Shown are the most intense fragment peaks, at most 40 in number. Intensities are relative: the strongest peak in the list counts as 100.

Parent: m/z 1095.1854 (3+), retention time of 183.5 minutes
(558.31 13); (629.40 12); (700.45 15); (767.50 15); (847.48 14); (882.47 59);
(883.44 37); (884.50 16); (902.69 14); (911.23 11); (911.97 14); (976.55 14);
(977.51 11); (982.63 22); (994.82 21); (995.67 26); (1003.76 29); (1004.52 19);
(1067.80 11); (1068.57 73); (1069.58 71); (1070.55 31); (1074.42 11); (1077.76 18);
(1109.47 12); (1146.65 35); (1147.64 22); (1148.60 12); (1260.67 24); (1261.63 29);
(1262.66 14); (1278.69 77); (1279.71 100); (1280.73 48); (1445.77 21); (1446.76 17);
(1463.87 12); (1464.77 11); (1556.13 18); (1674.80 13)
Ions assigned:
  558.31 b3
  629.40 b4
  700.45 b5
  767.50 y5
  847.48 b6
  882.47 y6
  883.44 y6 13C
  911.23 b15 2+ or y15-H2O 2+
  976.55 b7
  977.51 b7 13C
  994.82 b17-H2O 2+
  1003.76 b17 2+ or y17-H2O 2+
  1068.57 y8
  1146.65 b9
  1147.64 b9 13C
  1260.67 b10
  1261.63 y10-NH3
  1262.66 y10-NH3 13C
  1278.69 y10
  1445.77 b12
  1463.87 y12
  1464.77 y12 13C
Possible peptides: {"[+229.1629]-EAQAAM[+15.9949]EGLNGQDLM[+15.9949]GQPISVDWC[+57.0215]FVR": "secure, 99%"}
PTMs: a TMT 6/10/11-plex tag on the N-terminus, oxidation on M6, oxidation on M15 and carbamidomethylation on C24 | Formula: C137[13C]4H220N37[15N]O46S3 | Precursor error: +1.0 ppm | Bond coverage: 13 of 26 | Species: Homo sapiens

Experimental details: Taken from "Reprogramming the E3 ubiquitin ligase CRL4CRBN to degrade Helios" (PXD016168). The sample was sourced from Homo sapiens. The sample: run type: fraction series; strain: Jurkat; material: cells; health: T-cell acute lymphoblastic leukemia cell line; time: 4 hours; tmt channels: vehicle (DMSO) x3, ALV1 1 µM, ALV2 1 µM; fraction: 10. The enzyme used for digestion was trypsin. The spectra come from Orbitrap Fusion Lumos, and fragmentation was by CID. Fragment masses are of low resolution, good to about 0.5 m/z.